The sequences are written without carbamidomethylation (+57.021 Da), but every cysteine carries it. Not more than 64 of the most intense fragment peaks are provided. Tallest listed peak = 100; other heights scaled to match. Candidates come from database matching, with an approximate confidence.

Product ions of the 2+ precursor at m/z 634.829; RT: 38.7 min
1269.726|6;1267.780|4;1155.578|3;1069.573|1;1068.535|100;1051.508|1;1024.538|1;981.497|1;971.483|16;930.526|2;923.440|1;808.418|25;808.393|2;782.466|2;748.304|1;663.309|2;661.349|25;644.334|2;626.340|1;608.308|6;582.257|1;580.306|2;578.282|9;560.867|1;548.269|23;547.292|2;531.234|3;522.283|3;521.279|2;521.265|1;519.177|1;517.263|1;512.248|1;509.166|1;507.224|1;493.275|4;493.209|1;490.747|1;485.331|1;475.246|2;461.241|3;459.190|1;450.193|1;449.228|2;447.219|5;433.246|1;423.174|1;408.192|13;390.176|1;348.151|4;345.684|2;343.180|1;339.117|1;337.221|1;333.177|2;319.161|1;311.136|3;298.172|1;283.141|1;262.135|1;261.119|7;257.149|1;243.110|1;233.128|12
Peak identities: 262.135 = y2 +DK, 333.177 = y3 +A, 447.219 = y4 +N, 548.269 = y5 +T, 661.349 = y6 +I, 808.418 = y7 +F, 971.483 = y8 +Y, 1068.535 = y9 +P, 1155.578 = y10 +S, 578.282 = y10++, 298.172 = b3 +LSP, 461.241 = b4 +Y, 608.308 = b5 +F, 531.234 = y5-NH3, 644.334 = y6-NH3, 1051.508 = y9-NH3, 433.246 = a4, 311.136 = internal YF, 408.192 = internal PYF, 521.279 = internal PYFI
ID: LSPYFITNADK
Confidence in the match: firm, 99%
Modified residues: none
Chemical formula: C59H89N13O18
Calculated mass: 1267.6449 Da
Order not shown by the fragments: D10-K11

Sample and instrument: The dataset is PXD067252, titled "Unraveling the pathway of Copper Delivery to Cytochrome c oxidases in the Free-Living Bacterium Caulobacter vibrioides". The sample was prepared from Caulobacter vibrioides NA1000. The sample: strain: NA1000; material: whole cells. Proteolysis was carried out with trypsin. Data acquired on timsTOF Pro.